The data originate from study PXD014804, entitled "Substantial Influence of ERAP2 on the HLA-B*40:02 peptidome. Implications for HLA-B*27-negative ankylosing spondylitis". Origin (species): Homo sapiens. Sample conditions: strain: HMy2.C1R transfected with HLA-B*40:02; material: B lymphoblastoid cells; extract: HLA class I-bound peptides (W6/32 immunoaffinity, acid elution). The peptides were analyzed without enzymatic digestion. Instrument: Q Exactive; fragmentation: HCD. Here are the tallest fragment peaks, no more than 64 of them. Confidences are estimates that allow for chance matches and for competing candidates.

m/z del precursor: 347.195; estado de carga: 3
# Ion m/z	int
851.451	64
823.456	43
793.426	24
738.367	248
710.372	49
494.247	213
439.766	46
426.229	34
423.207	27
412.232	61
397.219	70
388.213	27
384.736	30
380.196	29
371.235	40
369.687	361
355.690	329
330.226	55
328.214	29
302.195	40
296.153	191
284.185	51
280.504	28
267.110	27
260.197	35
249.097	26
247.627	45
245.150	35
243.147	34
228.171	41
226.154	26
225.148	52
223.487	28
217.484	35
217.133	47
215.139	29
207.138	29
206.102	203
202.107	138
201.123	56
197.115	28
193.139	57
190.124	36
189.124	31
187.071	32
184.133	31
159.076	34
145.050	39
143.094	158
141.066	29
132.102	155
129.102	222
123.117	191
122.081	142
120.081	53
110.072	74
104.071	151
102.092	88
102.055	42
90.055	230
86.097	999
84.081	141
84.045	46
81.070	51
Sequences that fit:
  REHAPFLVA, almost certain
Mods: none
Formula: C48H74N14O12
Monoisotopic mass: 1038.5611 Da
Share of listed intensity explained: 46%
Taxon: Homo sapiens
Order not fixed by the main ion series: R1-H3
Peak assignments: 86.097 [imm L/I], 369.687 [b6^2], 738.367 [b6], 90.055 [y1], 494.247 [b4], 296.153 [b5^2], 110.072 [imm H], 851.451 [b7], 120.081 [imm F], 710.372 [a6], 84.045 [imm E-H2O], 247.627 [b4^2], 823.456 [a7], 102.055 [imm E], 426.229 [b7^2], 189.124 [y2], 423.207 [b3], 267.110 [int. EH], 249.097 [int. EH-H2O]